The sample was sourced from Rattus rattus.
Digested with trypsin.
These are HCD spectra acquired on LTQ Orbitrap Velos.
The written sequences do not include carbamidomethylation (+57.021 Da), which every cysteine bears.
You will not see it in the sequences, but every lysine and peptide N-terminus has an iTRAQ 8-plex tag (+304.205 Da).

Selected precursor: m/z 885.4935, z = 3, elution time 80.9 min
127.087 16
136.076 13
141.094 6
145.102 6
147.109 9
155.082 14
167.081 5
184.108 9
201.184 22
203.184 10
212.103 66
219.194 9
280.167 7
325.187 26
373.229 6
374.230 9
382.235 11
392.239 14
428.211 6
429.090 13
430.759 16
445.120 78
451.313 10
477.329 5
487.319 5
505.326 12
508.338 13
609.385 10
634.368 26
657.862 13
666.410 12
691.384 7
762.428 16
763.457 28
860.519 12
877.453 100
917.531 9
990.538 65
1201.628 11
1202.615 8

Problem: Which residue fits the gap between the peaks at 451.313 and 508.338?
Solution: The difference is 57.025, which corresponds to glycine (G), residue mass 57.021.

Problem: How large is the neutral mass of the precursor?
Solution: (m/z − 1.00728) × 3 = 2653.459 Da.

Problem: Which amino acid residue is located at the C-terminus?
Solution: K = lysine.

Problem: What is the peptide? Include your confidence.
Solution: SLEGADLPNLLFYGPPGTGK - 0.99

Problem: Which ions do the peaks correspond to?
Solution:
- internal-GP-CO, 127.087
- imm. Y, 136.076
- internal-GP, 155.082
- internal-PN-CO, 184.108
- internal-PN, 212.103
- internal-LPN, 325.187
- y(5)-H2O²⁺, 373.229
- y(5)²⁺, 382.235
- b(1), 392.239
- y(6)²⁺, 430.759
- y(1), 451.313
- a(2), 477.329
- b(2)-H2O, 487.319
- b(2), 505.326
- y(2), 508.338
- y(3), 609.385
- b(3), 634.368
- y(4), 666.410
- b(4), 691.384
- b(5), 762.428
- y(5), 763.457
- y(6), 860.519
- b(6), 877.453
- y(7), 917.531
- b(7), 990.538
- b(9), 1201.628
- b(9) iso1, 1202.615